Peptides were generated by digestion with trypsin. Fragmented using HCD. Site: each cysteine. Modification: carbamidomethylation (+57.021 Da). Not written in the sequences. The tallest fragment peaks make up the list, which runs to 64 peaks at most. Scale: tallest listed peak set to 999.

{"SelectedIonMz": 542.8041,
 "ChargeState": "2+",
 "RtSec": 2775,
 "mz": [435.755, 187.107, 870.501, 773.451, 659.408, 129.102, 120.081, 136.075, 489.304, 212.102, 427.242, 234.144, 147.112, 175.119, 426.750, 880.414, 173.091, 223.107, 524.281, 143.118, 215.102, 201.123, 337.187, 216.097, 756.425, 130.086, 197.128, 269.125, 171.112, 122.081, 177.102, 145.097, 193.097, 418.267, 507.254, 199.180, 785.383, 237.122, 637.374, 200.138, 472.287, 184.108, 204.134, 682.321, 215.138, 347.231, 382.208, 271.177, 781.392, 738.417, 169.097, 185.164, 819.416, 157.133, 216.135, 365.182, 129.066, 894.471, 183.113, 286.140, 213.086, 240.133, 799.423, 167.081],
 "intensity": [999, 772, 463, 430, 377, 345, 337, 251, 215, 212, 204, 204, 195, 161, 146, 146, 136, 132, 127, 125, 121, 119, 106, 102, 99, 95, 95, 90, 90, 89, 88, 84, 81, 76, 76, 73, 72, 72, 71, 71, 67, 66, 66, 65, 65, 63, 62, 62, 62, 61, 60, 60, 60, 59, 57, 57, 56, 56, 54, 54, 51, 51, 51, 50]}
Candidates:
1) DVPNGLAAISK: 0.50
2) DVPNGLAALSK: 0.50
Observed mass: 1083.594 Da
Assignments, assuming the first:
m/z 147.112: y(1) +K
m/z 234.144: y(2) +S
m/z 347.231: y(3) +I
m/z 418.267: y(4) +A
m/z 489.304: y(5) +A
m/z 659.408: y(7) +GL
m/z 773.451: y(8) +N
m/z 870.501: y(9) +P
m/z 435.755: y(9) 2+
m/z 215.102: b(2) +DV
m/z 129.102: y(1)-H2O
m/z 130.086: y(1)-NH3
m/z 216.135: y(2)-H2O
m/z 756.425: y(8)-NH3
m/z 426.750: y(9)-H2O 2+
m/z 427.242: y(9)-NH3 2+
m/z 187.107: a(2)
m/z 143.118: internal-GL-CO
m/z 171.112: internal-GL
m/z 183.113: internal-IS-H2O
m/z 184.108: internal-PN-CO
m/z 197.128: internal-VP
m/z 201.123: internal-IS
m/z 212.102: internal-PN
m/z 269.125: internal-PNG
m/z 382.208: internal-PNGL
m/z 524.281: internal-PNGLAA